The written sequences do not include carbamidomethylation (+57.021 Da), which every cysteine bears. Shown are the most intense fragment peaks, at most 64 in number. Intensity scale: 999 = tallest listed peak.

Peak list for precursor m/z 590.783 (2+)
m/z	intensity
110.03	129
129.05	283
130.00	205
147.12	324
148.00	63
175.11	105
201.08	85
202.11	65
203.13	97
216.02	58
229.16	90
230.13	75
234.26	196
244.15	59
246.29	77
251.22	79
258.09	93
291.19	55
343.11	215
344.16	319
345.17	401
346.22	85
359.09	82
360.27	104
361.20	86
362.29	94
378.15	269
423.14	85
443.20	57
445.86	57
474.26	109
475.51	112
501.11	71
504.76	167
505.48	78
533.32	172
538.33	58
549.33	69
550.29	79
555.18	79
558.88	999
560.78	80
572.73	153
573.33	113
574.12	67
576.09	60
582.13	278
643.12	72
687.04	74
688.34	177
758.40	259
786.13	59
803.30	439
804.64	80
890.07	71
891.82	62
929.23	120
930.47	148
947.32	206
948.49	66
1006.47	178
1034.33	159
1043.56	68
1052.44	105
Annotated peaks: y1 +K 147.12 | y2 +S 234.26 | y3 +G 291.19 | y4 +S 378.15 | b6 688.34 | b6(2+) 345.17 | b7 +D 803.30 | b9 +SG 947.32 | b9(2+) 474.26 | b10 +S 1034.33 | y2-H2O 216.02 | b9-H2O 929.23 | b9-NH3 930.47 | a1 or y1-H2O 129.05 | y10-H2O or a10 1006.47 | b9 M+1 948.49
Peptide: RASMLEDSGSK
Certainty: 99%
Runners-up: none found
Modified residues: none
Formula: C46H81N15O19S
Theoretical neutral mass: 1179.5554 Da
Bonds covered: 5 of 10
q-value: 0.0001
Protein: Transcription factor E2F8 (E2F8, A0AVK6)
Organism: Homo sapiens
Observed mass: 1179.551 Da

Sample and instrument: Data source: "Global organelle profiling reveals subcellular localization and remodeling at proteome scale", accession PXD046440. The study's record names Homo sapiens and Human coronavirus OC43. Sample details: strain: HEK293; material: cells. Proteolysis: trypsin. Data were collected with HCD fragmentation on Orbitrap Fusion Lumos. Fragment tolerance: 0.5 m/z.